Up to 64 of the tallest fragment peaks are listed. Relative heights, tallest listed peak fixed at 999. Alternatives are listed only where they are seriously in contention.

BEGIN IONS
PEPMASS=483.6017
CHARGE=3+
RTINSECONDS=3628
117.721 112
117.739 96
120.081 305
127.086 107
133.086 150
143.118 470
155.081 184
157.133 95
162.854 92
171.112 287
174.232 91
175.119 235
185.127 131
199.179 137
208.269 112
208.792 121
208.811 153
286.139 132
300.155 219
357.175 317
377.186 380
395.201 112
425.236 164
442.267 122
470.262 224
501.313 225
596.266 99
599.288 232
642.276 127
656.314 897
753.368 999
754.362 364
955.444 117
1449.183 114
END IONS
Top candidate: GLDAILIPGGFGYR
How sure: confident, 99%
PTMs: none | Formula: C68H105N17O18 | Explained intensity: 71% | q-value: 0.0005 | Observed mass: 1447.783 Da | Order not fixed by the main ion series: G1-L2, G10-F11, G12-Y13
Assigned peaks: immonium F (120.081), int. PG-CO (127.086), a2 (143.118), int. PG (155.081), int. AI-CO (157.133), b2 (171.112), y1 (175.119), int. AI (185.127), b3 (286.139), y5²⁺ (300.155), b4 (357.175), y7²⁺ (377.186), y3 (395.201), a5 (442.267), b5 (470.262), y5 (599.288), y6 (656.314), y7 (753.368)

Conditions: Proteins were proteolysed with trypsin. The instrument was Q Exactive, and the fragmentation method was HCD.